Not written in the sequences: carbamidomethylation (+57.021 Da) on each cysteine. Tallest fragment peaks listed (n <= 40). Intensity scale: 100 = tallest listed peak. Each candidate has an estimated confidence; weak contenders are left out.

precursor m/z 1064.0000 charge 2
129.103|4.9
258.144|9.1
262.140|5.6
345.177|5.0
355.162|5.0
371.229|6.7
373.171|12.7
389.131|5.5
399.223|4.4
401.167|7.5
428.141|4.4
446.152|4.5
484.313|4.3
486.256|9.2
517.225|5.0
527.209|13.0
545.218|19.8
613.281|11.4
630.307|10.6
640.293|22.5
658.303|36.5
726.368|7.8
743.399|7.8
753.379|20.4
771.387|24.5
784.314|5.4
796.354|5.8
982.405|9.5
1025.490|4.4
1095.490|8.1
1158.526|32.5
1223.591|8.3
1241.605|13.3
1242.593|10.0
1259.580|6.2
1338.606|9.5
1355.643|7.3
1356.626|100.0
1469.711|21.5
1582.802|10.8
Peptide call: GDDTGVLLPTPGEAQDADLKD
Estimated probability: 90%
Monoisotopic mass: 2126.0015 Da; Error: -7.6 ppm; Share of listed intensity explained: 74%; Bonds covered: 8 of 20; Order not fixed by the main ion series: G1-T4, P11-L19, K20-D21
Explained peaks: 262.140 y2, 1158.526 y11, 1259.580 y12, 1356.626 y13, 1469.711 y14, 1582.802 y15, 389.131 b4, 446.152 b5, 545.218 b6, 658.303 b7, 771.387 b8, 1338.606 y13-H2O, 428.141 b5-H2O, 527.209 b6-H2O, 640.293 b7-H2O, 753.379 b8-H2O, 517.225 a6, 630.307 a7, 258.144 TGV internal, 355.162 PGEA internal, 371.229 TGVL internal, 373.171 DTGV internal

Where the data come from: Derived from Homo sapiens. Which fragmentation method? HCD.